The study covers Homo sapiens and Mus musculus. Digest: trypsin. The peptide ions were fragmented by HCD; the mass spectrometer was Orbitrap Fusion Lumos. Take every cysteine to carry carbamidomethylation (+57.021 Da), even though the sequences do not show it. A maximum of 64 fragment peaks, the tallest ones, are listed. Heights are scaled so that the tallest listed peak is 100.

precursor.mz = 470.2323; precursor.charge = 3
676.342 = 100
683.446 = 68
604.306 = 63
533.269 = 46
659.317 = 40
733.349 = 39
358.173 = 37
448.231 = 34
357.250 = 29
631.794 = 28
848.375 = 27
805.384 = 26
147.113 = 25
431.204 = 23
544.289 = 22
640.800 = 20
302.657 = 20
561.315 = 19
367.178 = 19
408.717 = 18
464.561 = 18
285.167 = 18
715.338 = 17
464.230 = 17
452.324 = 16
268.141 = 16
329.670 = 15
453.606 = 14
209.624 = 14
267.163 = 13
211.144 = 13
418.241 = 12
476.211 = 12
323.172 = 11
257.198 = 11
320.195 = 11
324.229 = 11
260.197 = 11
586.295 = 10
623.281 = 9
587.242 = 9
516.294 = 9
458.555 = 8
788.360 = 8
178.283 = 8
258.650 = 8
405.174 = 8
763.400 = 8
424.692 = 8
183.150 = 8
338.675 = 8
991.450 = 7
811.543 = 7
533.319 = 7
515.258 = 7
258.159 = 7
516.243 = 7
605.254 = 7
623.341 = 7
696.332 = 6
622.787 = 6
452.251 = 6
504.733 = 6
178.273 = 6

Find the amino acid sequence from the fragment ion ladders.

Since the precursor at m/z 470.2323 has charge 3+, its neutral mass is 1407.675 Da.

Stepping through the y ions from the C-terminus, beginning from water plus a proton (19.018):
y1 147.113: +128.095 = K
y3 418.241: +271.128 = tentatively D + R, order unknown
y4 533.269: +115.028 = D
y5 604.306: +71.037 = A
y6 733.349: +129.043 = E
y7 848.375: +115.026 = D
From the last y ion to the whole peptide (MH+): 560.31 = an unassigned stretch

b series, read from the N-terminus, starting from a proton (1.007):
b2 285.167: +284.160 = tentatively Q + R, order unknown
b3 448.231: +163.064 = Y
b4 561.315: +113.084 = L/I
b5 676.342: +115.027 = D
b6 805.384: +129.042 = E
b? 991.450: +186.066 = tentatively W, or A + D, or E + G, order unknown
Final b -> MH+ less water: 399.22 = an unassigned stretch

Combined: <gap 284.160>YLDEAD<gap 271.128>K. These steps give only the mass of each gap. Leu and Ile weigh the same, so both are written L.

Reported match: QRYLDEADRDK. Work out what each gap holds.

284.160: QR, 284.160 by calculation
271.128: RD, 271.128 by calculation
Its calculated mass is 1407.674 Da, and the precursor gives 1407.675.

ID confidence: 99%
Fragment annotation:
y1: 147.113
y3++: 209.624
b2-NH3: 268.141
b2: 285.167
y5++: 302.657
b5-H2O++: 329.670
b5++: 338.675
y6-H2O++: 358.173
y6++: 367.178
y3: 418.241
y7++: 424.692
b3-NH3: 431.204
b3: 448.231
precursor-H2O+++: 464.230
precursor-NH3+++: 464.561
y4-H2O: 515.258
y4-NH3: 516.243
y4: 533.269
a4: 533.319
b4-NH3: 544.289
b4: 561.315
y5-H2O: 586.295
y5: 604.306
b10-H2O++: 622.787
b10-NH3++: 623.281
b10++: 631.794
b5-NH3: 659.317
b5: 676.342
y6-H2O: 715.338
y6: 733.349
b6-NH3: 788.360
b6: 805.384
y7: 848.375
b8: 991.450